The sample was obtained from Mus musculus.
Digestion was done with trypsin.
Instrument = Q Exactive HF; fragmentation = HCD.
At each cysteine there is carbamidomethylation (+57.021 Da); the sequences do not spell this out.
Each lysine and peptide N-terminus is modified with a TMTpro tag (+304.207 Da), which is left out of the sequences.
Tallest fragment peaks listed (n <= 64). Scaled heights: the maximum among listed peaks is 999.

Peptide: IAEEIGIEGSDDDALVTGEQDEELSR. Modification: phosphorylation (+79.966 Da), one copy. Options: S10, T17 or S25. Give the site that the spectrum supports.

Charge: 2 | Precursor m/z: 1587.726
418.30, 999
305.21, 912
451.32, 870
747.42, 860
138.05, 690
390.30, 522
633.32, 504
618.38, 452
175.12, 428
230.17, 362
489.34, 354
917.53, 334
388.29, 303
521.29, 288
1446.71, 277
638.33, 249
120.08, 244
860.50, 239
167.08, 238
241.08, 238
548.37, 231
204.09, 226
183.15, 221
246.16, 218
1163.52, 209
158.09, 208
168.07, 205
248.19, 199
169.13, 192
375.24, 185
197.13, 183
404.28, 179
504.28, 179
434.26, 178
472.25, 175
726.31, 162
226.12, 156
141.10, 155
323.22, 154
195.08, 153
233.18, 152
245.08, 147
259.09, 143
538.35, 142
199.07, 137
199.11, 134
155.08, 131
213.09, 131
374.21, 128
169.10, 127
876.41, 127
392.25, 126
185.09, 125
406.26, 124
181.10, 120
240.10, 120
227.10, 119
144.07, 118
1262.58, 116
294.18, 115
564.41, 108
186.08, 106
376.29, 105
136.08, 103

The modification must be on S10, not on T17, to fit y10 at 1163.52, y11 at 1262.58 and y13 at 1446.71. Putting the modification on S10 matches y5 at 633.32, y10 at 1163.52 and y13 at 1446.71; putting it on S25 does not. The modification sits at S10, so the peptide is IAEEIGIEGS(+79.97)DDDALVTGEQDEELSR.

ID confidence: almost certain
Ion assignments:
m/z 158.09: y1-NH3
m/z 175.12: y1
m/z 305.21: whole tag
m/z 375.24: y3
m/z 390.30: a1
m/z 418.30: b1
m/z 489.34: b2
m/z 504.28: y4
m/z 618.38: b3
m/z 633.32: y5
m/z 747.42: b4
m/z 860.50: b5
m/z 876.41: y7
m/z 917.53: b6
m/z 1163.52: y10
m/z 1262.58: y11
m/z 1446.71: y13